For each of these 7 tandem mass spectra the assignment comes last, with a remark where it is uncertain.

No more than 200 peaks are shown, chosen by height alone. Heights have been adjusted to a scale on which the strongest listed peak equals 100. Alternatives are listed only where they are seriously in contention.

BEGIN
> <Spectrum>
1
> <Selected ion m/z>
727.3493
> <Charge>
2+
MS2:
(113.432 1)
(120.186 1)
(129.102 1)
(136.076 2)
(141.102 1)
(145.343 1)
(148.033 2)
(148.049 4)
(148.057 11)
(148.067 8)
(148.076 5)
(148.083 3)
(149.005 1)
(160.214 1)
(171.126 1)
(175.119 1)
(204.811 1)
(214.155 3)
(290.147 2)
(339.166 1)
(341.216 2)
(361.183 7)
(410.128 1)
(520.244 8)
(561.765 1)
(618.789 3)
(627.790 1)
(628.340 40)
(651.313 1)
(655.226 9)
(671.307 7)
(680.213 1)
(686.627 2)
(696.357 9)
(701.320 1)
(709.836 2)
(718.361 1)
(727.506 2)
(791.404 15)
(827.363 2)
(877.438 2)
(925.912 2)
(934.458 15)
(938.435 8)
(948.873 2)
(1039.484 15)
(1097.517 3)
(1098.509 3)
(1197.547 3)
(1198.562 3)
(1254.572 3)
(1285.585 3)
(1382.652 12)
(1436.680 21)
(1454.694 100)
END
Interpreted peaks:
136.076 imm Y
141.102 a2+
175.119 y1+
290.147 y2+
339.166 b4-H2O+
520.244 b5+
877.438 y9+
934.458 y10+
1097.517 y11+
1198.562 y12+
1285.585 y13+
1382.652 y14+
Hits: {"APSTYGGGLSVSSS[+27.9949]R": "30%"}

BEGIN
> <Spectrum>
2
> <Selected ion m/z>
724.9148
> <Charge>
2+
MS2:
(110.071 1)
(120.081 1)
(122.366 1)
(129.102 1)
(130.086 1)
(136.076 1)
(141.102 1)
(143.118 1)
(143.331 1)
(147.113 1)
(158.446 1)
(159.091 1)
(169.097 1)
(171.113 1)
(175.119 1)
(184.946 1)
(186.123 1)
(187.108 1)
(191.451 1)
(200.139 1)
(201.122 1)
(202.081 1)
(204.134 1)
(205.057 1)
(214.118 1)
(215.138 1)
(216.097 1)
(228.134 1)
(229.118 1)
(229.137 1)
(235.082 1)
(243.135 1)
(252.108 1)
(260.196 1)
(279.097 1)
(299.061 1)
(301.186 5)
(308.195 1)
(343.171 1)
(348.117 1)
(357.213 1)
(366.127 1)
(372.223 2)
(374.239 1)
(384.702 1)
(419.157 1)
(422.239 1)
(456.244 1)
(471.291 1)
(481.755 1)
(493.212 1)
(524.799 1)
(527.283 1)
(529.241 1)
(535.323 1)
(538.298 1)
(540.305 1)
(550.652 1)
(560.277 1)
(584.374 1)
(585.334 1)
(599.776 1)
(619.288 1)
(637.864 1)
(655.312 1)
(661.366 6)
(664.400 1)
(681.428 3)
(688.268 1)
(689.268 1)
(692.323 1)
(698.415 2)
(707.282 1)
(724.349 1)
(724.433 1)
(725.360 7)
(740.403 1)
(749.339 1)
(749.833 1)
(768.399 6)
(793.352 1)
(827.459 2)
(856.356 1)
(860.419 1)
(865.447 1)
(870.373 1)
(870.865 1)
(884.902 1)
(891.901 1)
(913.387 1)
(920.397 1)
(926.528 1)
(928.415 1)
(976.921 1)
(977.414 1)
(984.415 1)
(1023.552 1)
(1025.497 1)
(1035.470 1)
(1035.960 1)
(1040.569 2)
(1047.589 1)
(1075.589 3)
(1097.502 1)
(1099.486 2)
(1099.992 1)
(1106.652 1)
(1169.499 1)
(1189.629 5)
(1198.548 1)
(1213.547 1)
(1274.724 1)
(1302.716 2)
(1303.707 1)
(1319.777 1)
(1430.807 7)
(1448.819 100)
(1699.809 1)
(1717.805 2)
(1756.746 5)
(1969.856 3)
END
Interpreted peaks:
129.102 y1-H2O+
130.086 y1-NH3+
147.113 y1+
260.196 y2+
343.171 b3+
357.213 y3-NH3+
374.239 y3+
384.702 b8++
481.755 b10++
538.298 b11++
584.374 y5+
655.312 b7+
664.400 y6-NH3+
681.428 y6+
740.403 a8+
768.399 b8+
865.447 b9+
1047.589 a11+
1075.589 b11+
1106.652 y11+
1189.629 b12+
1274.724 a13+
1302.716 b13+
1319.777 y13+
1448.819 prec+
Hits: {"EGRPGASLPPLNLK": "90%"}
Mods: none
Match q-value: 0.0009
Peptide ends: one end was not made by the enzyme

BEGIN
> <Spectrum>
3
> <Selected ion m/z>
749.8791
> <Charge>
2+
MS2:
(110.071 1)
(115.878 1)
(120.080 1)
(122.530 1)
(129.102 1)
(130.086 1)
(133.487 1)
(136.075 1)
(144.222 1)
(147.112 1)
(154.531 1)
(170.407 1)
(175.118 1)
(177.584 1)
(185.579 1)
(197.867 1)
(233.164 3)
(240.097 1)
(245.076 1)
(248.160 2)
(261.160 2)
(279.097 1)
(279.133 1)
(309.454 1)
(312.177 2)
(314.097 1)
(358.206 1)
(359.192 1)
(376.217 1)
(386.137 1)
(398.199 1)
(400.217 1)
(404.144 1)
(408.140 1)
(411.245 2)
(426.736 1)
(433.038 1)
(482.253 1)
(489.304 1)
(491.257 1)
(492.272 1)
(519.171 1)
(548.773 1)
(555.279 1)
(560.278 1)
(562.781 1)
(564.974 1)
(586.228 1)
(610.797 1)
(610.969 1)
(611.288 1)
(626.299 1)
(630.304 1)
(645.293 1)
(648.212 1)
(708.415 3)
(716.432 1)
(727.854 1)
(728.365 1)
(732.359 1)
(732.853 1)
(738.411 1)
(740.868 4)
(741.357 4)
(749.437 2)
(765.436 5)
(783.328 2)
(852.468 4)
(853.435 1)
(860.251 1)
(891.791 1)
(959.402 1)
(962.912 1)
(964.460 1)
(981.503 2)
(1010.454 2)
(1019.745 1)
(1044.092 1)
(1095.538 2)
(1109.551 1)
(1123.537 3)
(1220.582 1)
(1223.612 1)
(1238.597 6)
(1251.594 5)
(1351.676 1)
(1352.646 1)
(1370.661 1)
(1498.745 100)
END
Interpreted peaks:
120.080 imm F
129.102 y1-H2O+
130.086 y1-NH3+
147.112 y1+
233.164 a2+
248.160 y2+
261.160 b2+
482.253 y8-H2O++
491.257 y8++
555.279 y9++
610.797 y10-H2O++
611.288 y10-NH3++
740.868 prec-H2O++
741.357 prec-NH3++
853.435 y7+
964.460 y8-NH3+
981.503 y8+
1109.551 y9+
1220.582 y10-H2O+
1238.597 y10+
1251.594 b10+
1351.676 y11+
1352.646 b11+
1498.745 prec+
Hits: {"FLEQQNQVLETK + a sodium ion in place of a proton (+21.982 Da) (site open)": "90%"}
Source protein: Keratin, type II cytoskeletal 72 (Krt72, Q6IME9)

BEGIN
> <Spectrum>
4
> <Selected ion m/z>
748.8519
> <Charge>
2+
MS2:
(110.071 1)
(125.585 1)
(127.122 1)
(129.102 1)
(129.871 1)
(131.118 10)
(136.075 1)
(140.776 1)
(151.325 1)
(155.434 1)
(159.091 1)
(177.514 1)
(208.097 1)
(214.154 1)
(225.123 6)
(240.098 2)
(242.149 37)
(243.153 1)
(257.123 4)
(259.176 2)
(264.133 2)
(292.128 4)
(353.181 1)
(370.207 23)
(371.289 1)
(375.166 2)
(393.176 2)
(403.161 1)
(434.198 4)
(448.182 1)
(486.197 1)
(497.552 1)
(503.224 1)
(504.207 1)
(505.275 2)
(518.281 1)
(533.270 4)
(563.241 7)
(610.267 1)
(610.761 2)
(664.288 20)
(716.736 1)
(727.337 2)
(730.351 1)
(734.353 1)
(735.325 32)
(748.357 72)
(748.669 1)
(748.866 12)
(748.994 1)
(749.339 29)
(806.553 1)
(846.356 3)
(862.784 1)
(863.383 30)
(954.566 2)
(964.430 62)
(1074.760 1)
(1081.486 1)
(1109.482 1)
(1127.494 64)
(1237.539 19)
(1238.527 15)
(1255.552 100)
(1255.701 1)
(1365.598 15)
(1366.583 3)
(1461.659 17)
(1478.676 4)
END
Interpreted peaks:
136.075 imm Y
214.154 a2+
225.123 b2-NH3+
242.149 b2+
243.153 b2+ M+1
257.123 int(QQ)
264.133 int(QY-CO)
292.128 int(QY)
353.181 b3-NH3+
370.207 b3+
375.166 int(QYT-H2O)
393.176 int(QYT)
434.198 y4+
505.275 a4+
533.270 b4+
563.241 y5+
664.288 y6+
735.325 y7+
846.356 y8-NH3+
863.383 y8+
964.430 y9+
1109.482 y10-H2O+
1127.494 y10+
1237.539 y11-H2O+
1238.527 y11-NH3+
1255.552 y11+
1365.598 y12-H2O+
1366.583 y12-NH3+
Hits: {"LQQYTQATES[+27.9949]SGR": "45%", "LQQYTQATESS[+27.9949]GR": "45%"}
Source protein: Lymphocyte-specific protein 1 (Lsp1, P19973)

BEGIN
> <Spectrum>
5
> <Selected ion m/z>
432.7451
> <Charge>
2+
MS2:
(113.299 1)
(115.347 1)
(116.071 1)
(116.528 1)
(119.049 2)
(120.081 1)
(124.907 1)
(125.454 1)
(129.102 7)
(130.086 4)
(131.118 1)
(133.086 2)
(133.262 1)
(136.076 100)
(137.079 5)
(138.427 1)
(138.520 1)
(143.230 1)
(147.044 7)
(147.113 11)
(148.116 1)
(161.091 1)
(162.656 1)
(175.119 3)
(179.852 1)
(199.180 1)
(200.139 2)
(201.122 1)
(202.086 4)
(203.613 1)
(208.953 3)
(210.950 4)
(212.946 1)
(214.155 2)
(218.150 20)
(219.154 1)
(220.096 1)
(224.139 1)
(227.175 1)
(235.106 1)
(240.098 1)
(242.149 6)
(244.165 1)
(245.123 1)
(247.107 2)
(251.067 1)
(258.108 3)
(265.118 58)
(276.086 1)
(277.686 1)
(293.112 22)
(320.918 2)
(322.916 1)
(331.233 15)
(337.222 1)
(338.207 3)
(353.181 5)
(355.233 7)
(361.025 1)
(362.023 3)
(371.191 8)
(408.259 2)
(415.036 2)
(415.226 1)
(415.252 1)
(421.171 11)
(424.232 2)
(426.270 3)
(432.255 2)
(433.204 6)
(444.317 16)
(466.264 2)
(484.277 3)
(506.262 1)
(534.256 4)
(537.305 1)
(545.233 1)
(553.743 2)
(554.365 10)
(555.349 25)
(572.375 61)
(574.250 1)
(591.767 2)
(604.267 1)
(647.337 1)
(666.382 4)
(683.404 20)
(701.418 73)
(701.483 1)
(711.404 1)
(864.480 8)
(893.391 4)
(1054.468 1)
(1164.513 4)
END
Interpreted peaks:
129.102 y1-H2O+
130.086 y1-NH3+
136.076 imm Y
137.079 imm Y M+1
147.113 y1+
148.116 y1+ M+1
199.180 int(LI-CO)
200.139 y2-H2O+
201.122 y2-NH3+
214.155 int(QL-CO)
218.150 y2+
219.154 y2+ M+1
227.175 int(LI)
240.098 int(EQ-H2O)
242.149 int(QL)
258.108 int(EQ)
265.118 a2+
293.112 b2+
331.233 y3+
353.181 int(EQL-H2O)
355.233 int(QLI)
371.191 int(EQL)
421.171 b3+
424.232 prec-NH3++
426.270 int(QLIA)
444.317 y4+
484.277 int(EQLI)
506.262 a4+
534.256 b4+
555.349 y5-NH3+
572.375 y5+
647.337 b5+
683.404 y6-H2O+
701.418 y6+
864.480 prec+
Hits: {"YEQLIAK": "99%"}
Mods: none
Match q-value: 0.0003
Source protein: Keratin, type I cytoskeletal 9 (KRT9, P35527)
Peptide ends: one end was not made by the enzyme

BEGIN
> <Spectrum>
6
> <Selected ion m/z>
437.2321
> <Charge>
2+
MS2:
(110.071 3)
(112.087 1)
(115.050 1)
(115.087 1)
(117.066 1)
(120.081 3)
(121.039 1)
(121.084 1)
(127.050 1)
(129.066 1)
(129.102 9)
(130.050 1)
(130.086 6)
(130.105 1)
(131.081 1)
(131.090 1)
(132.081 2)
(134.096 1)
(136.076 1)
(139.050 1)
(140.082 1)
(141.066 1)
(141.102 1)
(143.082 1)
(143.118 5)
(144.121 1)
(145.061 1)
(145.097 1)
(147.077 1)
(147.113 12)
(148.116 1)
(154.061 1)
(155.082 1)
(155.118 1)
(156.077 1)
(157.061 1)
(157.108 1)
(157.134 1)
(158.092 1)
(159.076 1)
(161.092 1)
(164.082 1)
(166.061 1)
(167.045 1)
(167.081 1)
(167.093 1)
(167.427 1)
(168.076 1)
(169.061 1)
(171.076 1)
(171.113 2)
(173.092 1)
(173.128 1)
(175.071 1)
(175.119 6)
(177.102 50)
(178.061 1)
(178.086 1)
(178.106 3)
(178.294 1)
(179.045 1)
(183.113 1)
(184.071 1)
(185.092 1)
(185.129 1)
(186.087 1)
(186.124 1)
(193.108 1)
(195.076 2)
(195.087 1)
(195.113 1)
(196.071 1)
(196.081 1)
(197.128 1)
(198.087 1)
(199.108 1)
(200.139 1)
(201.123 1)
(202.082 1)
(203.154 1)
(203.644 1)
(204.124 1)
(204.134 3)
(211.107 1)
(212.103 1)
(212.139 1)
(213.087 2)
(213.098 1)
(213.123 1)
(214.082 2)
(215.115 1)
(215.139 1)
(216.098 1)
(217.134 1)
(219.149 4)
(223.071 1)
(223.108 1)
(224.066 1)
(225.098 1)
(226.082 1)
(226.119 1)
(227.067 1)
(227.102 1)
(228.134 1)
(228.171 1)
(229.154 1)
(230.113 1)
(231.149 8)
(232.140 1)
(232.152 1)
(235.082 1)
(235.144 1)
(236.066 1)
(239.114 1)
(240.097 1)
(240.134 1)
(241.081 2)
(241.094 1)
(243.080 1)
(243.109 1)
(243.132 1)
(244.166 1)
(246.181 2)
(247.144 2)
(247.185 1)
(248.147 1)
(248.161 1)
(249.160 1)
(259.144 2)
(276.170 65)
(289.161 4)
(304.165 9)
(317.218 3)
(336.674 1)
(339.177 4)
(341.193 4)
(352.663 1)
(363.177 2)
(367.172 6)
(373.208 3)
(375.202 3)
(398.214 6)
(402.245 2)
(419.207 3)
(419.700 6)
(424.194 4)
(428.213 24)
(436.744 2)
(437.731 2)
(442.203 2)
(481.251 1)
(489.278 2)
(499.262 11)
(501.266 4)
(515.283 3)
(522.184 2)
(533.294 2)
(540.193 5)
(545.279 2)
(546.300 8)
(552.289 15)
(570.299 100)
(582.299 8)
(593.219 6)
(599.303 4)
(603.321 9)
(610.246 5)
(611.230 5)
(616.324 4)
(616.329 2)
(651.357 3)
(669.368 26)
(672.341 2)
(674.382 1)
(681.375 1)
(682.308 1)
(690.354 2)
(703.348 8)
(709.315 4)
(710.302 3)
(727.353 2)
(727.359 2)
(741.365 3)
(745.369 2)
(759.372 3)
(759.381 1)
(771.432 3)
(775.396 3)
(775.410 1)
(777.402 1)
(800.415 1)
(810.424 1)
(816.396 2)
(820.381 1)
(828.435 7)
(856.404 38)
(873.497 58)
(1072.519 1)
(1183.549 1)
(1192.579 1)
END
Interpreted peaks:
110.071 imm H
120.081 imm F
121.084 imm F M+1
129.102 y1-H2O+
130.086 y1-NH3+
130.105 y1-H2O+ M+1
131.081 int(TG-CO)
131.090 y1-NH3+ M+1
141.066 int(TG-H2O)
143.118 int(VA-CO)
144.121 int(VA-CO) M+1
145.097 int(AT-CO)
147.113 y1+
148.116 y1+ M+1
155.082 int(AT-H2O)
159.076 int(TG)
167.093 int(GH-CO)
171.113 int(VA)
173.092 int(AT)
177.102 a1+
178.106 a1+ M+1
186.124 y2-H2O+
195.087 int(GH)
204.134 y2+
212.103 int(ATG-H2O)
230.113 int(ATG)
276.170 a2+
304.165 b2+
341.193 y3+
367.172 int(ATGH)
375.202 b3+
398.214 y4+
481.251 y5-H2O+
499.262 y5+
552.289 y6-H2O+
570.299 y6+
651.357 y7-H2O+
669.368 y7+
727.353 b7+
Hits: {"[+57.0215]-FVATGHGK": "85%"}
Mods: carbamidomethylation on the N-terminus
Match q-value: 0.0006
Source protein: Lymphocyte-specific protein 1 (Lsp1, P19973)

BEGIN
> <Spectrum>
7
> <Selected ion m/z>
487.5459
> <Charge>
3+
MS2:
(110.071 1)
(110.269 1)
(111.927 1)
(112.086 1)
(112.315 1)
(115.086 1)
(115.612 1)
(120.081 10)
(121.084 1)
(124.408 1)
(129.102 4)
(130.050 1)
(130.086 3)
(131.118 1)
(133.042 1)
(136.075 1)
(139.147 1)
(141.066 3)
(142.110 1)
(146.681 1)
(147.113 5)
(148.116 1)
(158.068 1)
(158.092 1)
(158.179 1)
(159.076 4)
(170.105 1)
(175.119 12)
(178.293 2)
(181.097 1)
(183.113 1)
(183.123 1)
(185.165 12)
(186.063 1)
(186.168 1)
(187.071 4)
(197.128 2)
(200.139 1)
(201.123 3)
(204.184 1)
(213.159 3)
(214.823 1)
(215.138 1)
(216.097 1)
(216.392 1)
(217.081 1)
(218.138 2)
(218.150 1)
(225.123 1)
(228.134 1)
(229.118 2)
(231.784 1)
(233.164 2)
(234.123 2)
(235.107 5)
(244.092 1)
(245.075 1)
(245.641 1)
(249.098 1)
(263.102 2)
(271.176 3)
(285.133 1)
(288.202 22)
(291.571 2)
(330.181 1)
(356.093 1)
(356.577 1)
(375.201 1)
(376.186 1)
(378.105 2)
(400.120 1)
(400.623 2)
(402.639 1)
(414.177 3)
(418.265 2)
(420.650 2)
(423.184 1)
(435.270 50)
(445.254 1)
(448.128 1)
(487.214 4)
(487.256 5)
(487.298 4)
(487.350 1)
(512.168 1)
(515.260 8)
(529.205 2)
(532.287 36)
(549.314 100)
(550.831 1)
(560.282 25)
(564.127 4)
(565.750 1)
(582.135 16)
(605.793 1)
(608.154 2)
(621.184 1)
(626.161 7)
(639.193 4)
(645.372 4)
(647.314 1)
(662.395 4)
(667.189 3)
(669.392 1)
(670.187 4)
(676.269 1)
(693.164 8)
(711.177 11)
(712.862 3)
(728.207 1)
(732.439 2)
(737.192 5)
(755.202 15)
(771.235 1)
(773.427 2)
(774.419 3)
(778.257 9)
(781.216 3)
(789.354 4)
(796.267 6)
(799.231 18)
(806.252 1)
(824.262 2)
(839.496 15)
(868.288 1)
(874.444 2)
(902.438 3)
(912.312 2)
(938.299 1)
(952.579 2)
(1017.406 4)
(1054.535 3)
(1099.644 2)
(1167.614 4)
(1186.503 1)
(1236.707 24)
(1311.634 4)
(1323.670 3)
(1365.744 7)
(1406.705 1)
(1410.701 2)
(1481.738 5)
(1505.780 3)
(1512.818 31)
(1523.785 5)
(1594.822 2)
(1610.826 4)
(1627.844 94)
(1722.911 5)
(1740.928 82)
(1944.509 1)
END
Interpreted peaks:
112.086 imm R-NH3
120.081 imm F
121.084 imm F M+1
158.092 y1-NH3+
159.076 a2+
175.119 y1+
187.071 b2+
218.138 y3++
271.176 y2-NH3+
288.202 y2+
375.201 int(INF)
435.270 y3+
532.287 y4-NH3+
549.314 y4+
645.372 y5-NH3+
662.395 y5+
670.187 b6+
771.235 a7+
773.427 y6-H2O+
774.419 y6-NH3+
781.216 b7-H2O+
799.231 b7+
912.312 b8+
Hits: {"ADTLTDEINFLR, carrying an iron(III) ion in place of three protons (+52.911 Da) at an undetermined site": "90%"}

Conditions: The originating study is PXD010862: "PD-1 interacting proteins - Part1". The biological source of the sample is Mus musculus. The digest was prepared with trypsin. Instrument = Orbitrap Fusion Lumos. These are deconvoluted peaks, so an ion of higher charge, the precursor included, can appear at its 1+ m/z.